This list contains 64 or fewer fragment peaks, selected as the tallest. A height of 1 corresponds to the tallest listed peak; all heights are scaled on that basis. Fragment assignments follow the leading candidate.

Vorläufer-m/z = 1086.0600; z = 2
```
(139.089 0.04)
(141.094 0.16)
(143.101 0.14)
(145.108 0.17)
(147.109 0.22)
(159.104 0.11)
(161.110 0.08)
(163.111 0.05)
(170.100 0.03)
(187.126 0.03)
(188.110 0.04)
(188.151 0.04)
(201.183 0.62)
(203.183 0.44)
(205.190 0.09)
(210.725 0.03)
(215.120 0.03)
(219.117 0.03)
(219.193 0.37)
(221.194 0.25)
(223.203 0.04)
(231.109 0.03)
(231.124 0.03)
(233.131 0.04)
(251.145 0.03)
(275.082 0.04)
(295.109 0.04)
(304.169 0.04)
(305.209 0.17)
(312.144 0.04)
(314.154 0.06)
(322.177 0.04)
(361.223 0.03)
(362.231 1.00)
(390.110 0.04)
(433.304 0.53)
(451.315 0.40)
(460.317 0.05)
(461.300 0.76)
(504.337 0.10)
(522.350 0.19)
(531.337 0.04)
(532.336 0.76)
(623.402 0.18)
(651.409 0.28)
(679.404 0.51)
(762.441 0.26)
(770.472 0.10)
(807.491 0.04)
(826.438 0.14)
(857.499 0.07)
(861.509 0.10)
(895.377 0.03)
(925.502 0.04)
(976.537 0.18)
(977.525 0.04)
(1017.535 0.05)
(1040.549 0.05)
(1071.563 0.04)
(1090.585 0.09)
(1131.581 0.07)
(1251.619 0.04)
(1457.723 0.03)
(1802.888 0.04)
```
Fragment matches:
m/z 295.109: internal FM[Oxidation]
m/z 305.209: intact tag
m/z 362.231: b1
m/z 433.304: a2
m/z 451.315: y1
m/z 461.300: b2
m/z 504.337: a3
m/z 522.350: y2
m/z 532.336: b3
m/z 623.402: y3
m/z 651.409: a4
m/z 679.404: b4
m/z 762.441: b5-CH4SO
m/z 770.472: y4
m/z 826.438: b5
m/z 857.499: y5
m/z 861.509: b6-CH4SO
m/z 925.502: b6
m/z 976.537: b7-CH4SO
m/z 1017.535: y6
m/z 1040.549: b7
m/z 1131.581: y7
What it could be:
1. [iTRAQ8plex]-GVAFM[Oxidation]VDNC[Carbamidomethyl]SFTAK[iTRAQ8plex] | confident, 99%
Theoretical neutral mass: 2170.1012 Da
Precursor mass error: +1.9 ppm
Bond coverage: 13 of 13
Order not shown by the fragments: none

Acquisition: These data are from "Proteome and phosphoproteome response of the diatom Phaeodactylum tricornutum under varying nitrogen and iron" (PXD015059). Species: Phaeodactylum tricornutum. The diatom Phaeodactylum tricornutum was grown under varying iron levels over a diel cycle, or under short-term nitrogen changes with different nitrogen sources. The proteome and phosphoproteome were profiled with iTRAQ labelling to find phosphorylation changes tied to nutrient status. Sample conditions: material: cells. Digestion of the proteins employed trypsin. Spectra were acquired on LTQ Orbitrap Velos.